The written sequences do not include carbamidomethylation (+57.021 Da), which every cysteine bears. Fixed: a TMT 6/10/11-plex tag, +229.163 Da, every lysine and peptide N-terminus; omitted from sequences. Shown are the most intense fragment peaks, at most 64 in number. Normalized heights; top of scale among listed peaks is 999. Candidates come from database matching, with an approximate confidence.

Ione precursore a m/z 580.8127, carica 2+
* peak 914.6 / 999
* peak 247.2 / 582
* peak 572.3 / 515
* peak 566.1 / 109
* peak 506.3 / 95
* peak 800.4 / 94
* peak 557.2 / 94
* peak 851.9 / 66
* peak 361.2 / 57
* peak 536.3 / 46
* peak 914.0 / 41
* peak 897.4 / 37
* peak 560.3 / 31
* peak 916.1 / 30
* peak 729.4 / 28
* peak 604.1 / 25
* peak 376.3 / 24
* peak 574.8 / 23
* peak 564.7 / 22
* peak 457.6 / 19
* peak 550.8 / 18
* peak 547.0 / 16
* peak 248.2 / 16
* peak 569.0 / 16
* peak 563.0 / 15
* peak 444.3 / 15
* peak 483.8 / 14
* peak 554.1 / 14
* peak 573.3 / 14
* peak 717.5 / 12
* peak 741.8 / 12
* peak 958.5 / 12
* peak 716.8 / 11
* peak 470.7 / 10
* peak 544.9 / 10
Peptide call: TLLGDANPM
Confidence in the match: 99%
Mods: only the fixed ones; Calculated mass: 1159.6110 Da; Mass error: -0.1 ppm; Share of listed intensity explained: 61%; From protein: Adaptor protein complex 1/2 (AP-1/2) (PAPYR_2423, A0ABQ8UQC8); Residues: 168-176; Taxon: Paratrimastix pyriformis; Precursor neutral mass: 1159.611 Da; Specificity: one end was not made by the enzyme; Residues the ladder does not order: T1-L3, G4-D5, P8-M9
Marked peaks:
* peak 914.6 / 999 b7
* peak 247.2 / 582 y2
* peak 572.3 / 515 unknown
* peak 566.1 / 109 unknown
* peak 506.3 / 95 unknown
* peak 800.4 / 94 b6
* peak 557.2 / 94 b3
* peak 851.9 / 66 unknown
* peak 361.2 / 57 y3
* peak 536.3 / 46 unknown
* peak 914.0 / 41 unknown
* peak 897.4 / 37 b7-17
* peak 560.3 / 31 unknown
* peak 916.1 / 30 unknown
* peak 729.4 / 28 b5
* peak 604.1 / 25 y6
* peak 376.3 / 24 unknown
* peak 574.8 / 23 unknown
* peak 564.7 / 22 unknown
* peak 457.6 / 19 unknown
* peak 550.8 / 18 unknown
* peak 547.0 / 16 unknown
* peak 248.2 / 16 unknown
* peak 569.0 / 16 unknown
* peak 563.0 / 15 unknown
* peak 444.3 / 15 unknown
* peak 483.8 / 14 unknown
* peak 554.1 / 14 unknown
* peak 573.3 / 14 unknown
* peak 717.5 / 12 unknown
* peak 741.8 / 12 unknown
* peak 958.5 / 12 unknown
* peak 716.8 / 11 unknown
* peak 470.7 / 10 unknown
* peak 544.9 / 10 unknown

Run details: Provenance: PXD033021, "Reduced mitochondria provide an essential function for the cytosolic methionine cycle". Species: Paratrimastix pyriformis. Conditions of this sample: material: cells; tmt channels: differential centrifugation subcellular fractions (LOPIT). The digestion used trypsin. Spectra were acquired by CID fragmentation; the instrument was Orbitrap Fusion. Fragment tolerance: 0.5 m/z.